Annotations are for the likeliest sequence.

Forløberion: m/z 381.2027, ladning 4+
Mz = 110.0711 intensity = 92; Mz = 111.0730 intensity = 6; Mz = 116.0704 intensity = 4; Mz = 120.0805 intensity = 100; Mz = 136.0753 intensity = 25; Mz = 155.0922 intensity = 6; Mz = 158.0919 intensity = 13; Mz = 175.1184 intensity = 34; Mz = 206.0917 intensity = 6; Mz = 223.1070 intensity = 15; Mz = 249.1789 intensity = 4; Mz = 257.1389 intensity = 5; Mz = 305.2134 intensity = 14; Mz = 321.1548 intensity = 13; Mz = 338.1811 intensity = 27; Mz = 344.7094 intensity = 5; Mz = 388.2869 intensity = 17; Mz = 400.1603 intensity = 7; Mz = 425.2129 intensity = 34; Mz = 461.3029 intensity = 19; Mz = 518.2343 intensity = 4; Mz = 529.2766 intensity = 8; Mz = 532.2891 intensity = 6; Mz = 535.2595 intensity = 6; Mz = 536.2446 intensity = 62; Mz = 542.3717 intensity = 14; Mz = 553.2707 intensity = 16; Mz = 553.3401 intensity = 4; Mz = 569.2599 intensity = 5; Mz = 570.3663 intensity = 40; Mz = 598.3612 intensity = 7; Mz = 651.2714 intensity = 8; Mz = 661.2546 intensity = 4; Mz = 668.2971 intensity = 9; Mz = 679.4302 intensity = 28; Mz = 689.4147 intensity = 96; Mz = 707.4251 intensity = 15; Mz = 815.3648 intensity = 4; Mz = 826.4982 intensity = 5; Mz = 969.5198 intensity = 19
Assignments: y1 (175.1184); y2 (338.1811); y3 (425.2129); y4 (553.2707); y5 (668.2971); y6 (815.3648); b2 (570.3663); b3 (707.4251); b5 (969.5198); y1-NH3 (158.0919); y2-NH3 (321.1548); y4-H2O (535.2595); y4-NH3 (536.2446); y5-NH3 (651.2714); b2-NH3 (553.3401); b3-H2O (689.4147); a2 (542.3717); a3 (679.4302); HFD internal (400.1603); H immonium (110.0711); F immonium (120.0805); Y immonium (136.0753); whole tag (305.2134); H immonium iso1 (111.0730)
Proposed sequence: HK[+304.2071]HFDQSYR, high, 99%
Molecular formula: C62[13C]7H101N19[15N]2O18 | Theoretical neutral mass: 1520.7809 Da | Precursor mass error: +0.5 ppm | Matched intensity: 85% | Bonds covered: 7 of 8 | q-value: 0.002 | Source protein: Myomesin 2 (Myom2, Q14BI5) | Protein positions: 13-21 | Protein's organism: Mus musculus | Observed mass: 1520.782 Da

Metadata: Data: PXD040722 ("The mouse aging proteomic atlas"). Origin (species): Mus musculus. Experimental condition: strain: C57BL/6J; genotype: wild type; mixed in run: ages 6, 15, 24 and 30 months. Proteins were subjected to digestion with trypsin. Which instrument? Orbitrap Fusion Lumos.